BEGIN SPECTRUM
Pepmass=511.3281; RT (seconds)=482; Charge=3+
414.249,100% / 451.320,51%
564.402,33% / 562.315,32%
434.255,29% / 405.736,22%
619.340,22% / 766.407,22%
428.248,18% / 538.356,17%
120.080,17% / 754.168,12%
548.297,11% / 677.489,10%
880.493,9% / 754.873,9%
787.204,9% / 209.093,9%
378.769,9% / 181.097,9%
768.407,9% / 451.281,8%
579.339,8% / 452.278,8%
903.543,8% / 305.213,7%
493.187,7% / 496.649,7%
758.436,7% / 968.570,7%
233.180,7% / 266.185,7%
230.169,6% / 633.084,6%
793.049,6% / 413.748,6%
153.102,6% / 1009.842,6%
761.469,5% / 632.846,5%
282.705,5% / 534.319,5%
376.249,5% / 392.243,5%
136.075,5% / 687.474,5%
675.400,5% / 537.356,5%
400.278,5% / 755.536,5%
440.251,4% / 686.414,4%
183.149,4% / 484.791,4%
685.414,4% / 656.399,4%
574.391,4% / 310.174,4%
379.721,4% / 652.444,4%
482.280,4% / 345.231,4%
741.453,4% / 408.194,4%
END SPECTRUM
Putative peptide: [+304.2071]-EPLNPLLK[+304.2071] (0.99)
Modified residues: a TMTpro tag on the N-terminus and a TMTpro tag on K8
Chemical formula: C59[13C]14H124N12[15N]4O18
Matched intensity: 22%
Cleavages seen: 5 of 7
Labelled peaks:
451.32	y1
564.40	y2
434.26	b1
677.49	y3
305.21	tag ion
758.44	b4
968.57	b6
282.71	y2++

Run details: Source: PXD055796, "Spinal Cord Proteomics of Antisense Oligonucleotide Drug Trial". Biological source: Homo sapiens. Experimental condition: run type: fraction series; material: spinal cord tissue; extract: high-pH reversed-phase peptide fraction; fraction: 06. The enzyme used for digestion was trypsin. The fragmentation method was HCD, and the measurements were made on Orbitrap Astral.